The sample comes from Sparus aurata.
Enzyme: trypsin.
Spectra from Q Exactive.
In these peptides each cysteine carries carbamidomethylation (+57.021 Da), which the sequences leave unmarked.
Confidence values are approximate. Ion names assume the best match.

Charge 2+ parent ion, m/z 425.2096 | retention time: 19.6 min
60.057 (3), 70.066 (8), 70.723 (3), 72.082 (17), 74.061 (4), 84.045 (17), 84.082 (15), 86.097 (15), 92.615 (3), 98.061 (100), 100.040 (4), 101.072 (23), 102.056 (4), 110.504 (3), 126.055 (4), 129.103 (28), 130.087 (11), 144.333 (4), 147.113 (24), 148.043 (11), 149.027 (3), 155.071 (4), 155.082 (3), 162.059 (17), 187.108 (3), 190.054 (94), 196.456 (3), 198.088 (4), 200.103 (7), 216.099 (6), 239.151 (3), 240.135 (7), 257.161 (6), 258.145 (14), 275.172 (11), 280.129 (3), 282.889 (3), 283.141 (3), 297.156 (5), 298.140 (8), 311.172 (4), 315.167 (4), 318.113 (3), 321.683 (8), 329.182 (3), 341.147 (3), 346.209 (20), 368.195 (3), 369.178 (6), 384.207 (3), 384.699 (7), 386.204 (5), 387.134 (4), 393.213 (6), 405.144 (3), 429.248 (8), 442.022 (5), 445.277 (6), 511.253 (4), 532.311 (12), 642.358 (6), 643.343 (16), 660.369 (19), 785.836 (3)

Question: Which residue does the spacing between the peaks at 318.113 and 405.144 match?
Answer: The residue mass of serine (S) is 87.032, which matches the gap of 87.031.

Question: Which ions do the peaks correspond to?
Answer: 147.113 -> y1, 275.172 -> y2, 346.209 -> y3, 445.277 -> y4, 532.311 -> y5, 660.369 -> y6, 190.054 -> b1, 318.113 -> b2, 405.144 -> b3, 129.103 -> y1-H2O, 130.087 -> y1-NH3, 257.161 -> y2-H2O, 258.145 -> y2-NH3, 329.182 -> y3-NH3, 642.358 -> y6-H2O, 643.343 -> y6-NH3, 321.683 -> y6-H2O++, 341.147 -> b3-CH4SO, 387.134 -> b3-H2O, 511.253 -> b5-CH4SO, 162.059 -> a1, 393.213 -> prec-CH4SO++, 187.108 -> int. SV, 198.088 -> int. QS-H2O, 200.103 -> int. AQ, 216.099 -> int. QS, 297.156 -> int. QSV-H2O, 315.167 -> int. QSV, 386.204 -> int. QSVA, 72.082 -> Imm-V, 84.045 -> Imm-Q-NH3, 84.082 -> Imm-K-NH3, 101.072 -> Imm-Q

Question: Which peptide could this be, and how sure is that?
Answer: [Acetyl]-M[Oxidation]QSVAQK [very strong]

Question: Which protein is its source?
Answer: Synaptophysin like 2 (SYPL2, A0A671TK32), residues 1 to 7.

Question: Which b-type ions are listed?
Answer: b1, b2 and b3.

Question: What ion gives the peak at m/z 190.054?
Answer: The signal at m/z 190.054 corresponds to b1, namely the first residue (M), charge 1+.

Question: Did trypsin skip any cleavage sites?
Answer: Missed cleavages: none.